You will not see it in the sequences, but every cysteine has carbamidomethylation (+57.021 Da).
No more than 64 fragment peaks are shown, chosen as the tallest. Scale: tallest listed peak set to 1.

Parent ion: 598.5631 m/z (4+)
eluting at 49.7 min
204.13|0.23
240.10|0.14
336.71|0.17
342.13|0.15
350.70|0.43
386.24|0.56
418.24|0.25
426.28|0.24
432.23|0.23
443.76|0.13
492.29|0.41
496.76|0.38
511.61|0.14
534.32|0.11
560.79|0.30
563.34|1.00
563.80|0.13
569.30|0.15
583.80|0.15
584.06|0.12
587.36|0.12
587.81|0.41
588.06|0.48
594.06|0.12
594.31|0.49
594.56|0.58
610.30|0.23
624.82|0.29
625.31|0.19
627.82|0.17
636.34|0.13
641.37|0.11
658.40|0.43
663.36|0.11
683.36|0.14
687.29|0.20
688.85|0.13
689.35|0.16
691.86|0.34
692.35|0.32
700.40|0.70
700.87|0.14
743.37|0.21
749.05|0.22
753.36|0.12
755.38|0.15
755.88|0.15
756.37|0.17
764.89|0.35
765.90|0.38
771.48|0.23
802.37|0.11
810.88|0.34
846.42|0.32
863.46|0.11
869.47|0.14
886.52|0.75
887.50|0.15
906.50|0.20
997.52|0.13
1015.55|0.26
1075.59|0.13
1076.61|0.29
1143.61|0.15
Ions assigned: 563.34 (b4) | 886.52 (y8) | 700.40 (b5) | 594.56 (prec-NH3^4+ iso1) | 386.24 (y7^2+) | 594.31 (prec-NH3^4+) | 658.40 (y6) | 350.70 (b5^2+) | 496.76 (b7^2+) | 764.89 (y13^2+) | 810.88 (b12^2+) | 691.86 (y12-NH3^2+) | 846.42 (y14^2+) | 692.35 (b16^3+) | 560.79 (b8^2+) | 624.82 (b9^2+) | 1015.55 (y9) | 426.28 (b3) | 610.30 (y15^3+) | 771.48 (y7) | 204.13 (y2) | 432.23 (b6^2+) | 749.05 (b18^3+) | 756.37 (y13-NH3^2+) | 627.82 (y11-NH3^2+) | 689.35 (b10^2+ iso1) | 1143.61 (y10) | 755.88 (y13-H2O^2+) | 688.85 (b10^2+) | 563.80 (y10-NH3^2+) | 443.76 (y8^2+) | 636.34 (y11^2+) | 587.36 (y5) | 753.36 (b11^2+) | 594.06 (prec-H2O^4+) | 641.37 (y6-NH3) | 802.37 (b12-NH3^2+) | 863.46 (b6)
Peptide: (carb)-LLRHHYEQQQEDLARNLGK
Confidence in the match: confident, 99%
Mods: carbamylation on the N-terminus
Mass error: +1.2 ppm
Neutral mass: 2390.223 Da
Order not shown by the fragments: L1-R3, R15-N16

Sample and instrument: The sample comes from Homo sapiens. The proteins underwent trypsin digestion. Fragmentation technique: HCD.